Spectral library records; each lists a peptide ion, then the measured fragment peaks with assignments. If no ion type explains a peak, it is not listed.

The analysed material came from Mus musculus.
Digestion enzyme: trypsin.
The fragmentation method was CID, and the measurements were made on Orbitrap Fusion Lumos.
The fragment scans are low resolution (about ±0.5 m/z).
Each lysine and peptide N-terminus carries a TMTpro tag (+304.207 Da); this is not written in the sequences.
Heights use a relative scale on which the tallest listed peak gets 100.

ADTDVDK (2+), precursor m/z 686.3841
(348.24, 7.85) a1
(376.08, 14.50) b1
(451.11, 100.00) y1
(491.13, 54.64) b2
(492.01, 3.41) b2 13C
(566.09, 13.62) y2
(592.18, 9.76) b3
(665.26, 48.97) y3
(677.20, 55.42) parent-H2O++
(707.22, 50.78) b4
(708.21, 4.12) b4 13C
(806.34, 11.13) b5
(881.35, 51.71) y5
(882.40, 8.06) y5 13C
(921.28, 83.74) b6
(922.36, 8.62) b6 13C
(996.35, 18.81) y6
Assignment confidence: confident

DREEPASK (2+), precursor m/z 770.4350
(420.10, 5.33) b1
(451.21, 13.82) y1
(538.13, 7.03) y2
(539.07, 2.34) y2 13C
(560.76, 30.44) y7++
(576.15, 3.76) b2
(705.19, 9.43) b3
(706.25, 100.00) y4
(707.27, 3.33) y4 13C
(761.53, 58.20) parent-H2O++
(834.29, 24.91) b4
(1071.42, 2.38) b7-H2O
(1120.42, 2.92) y7
Assignment confidence: confident

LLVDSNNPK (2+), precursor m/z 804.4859
(390.28, 8.83) a1
(418.21, 33.20) b1
(451.25, 11.74) y1
(503.35, 1.94) a2
(531.34, 36.40) b2
(548.32, 85.64) y2
(549.18, 2.61) y2 13C
(602.45, 3.19) a3
(630.46, 35.84) b3
(631.43, 2.25) b3 13C
(644.39, 2.60) y3-H2O
(662.36, 14.22) y3
(745.49, 79.49) b4
(746.47, 3.38) b4 13C
(776.41, 6.52) y4
(795.78, 100.00) parent-H2O++
(832.46, 7.50) b5
(846.49, 3.11) y5-NH3
(863.45, 75.24) y5
(864.50, 4.14) y5 13C
(928.50, 2.72) b6-H2O
(946.54, 18.90) b6
(961.47, 4.09) y6-NH3
(978.49, 36.04) y6
(1032.54, 5.37) a7
(1043.47, 4.96) b7-NH3
(1060.58, 72.51) b7
(1077.56, 27.98) y7
(1157.62, 3.18) b8
(1173.56, 2.30) y8-NH3
(1190.72, 39.87) y8
Assignment confidence: confident

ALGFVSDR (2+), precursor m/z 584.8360
(175.21, 19.90) y1
(348.18, 5.06) a1
(360.04, 12.43) y3-NH3
(376.18, 19.42) b1
(476.30, 5.16) y4
(489.26, 17.58) b2
(546.32, 9.94) b3
(575.83, 60.64) parent-H2O++
(623.37, 4.68) y5
(680.35, 17.86) y6
(693.42, 18.44) b4
(792.39, 31.52) b5
(793.42, 25.61) y7
(879.57, 9.49) b6
(994.49, 100.00) b7
(995.45, 5.39) b7 13C
Assignment confidence: confident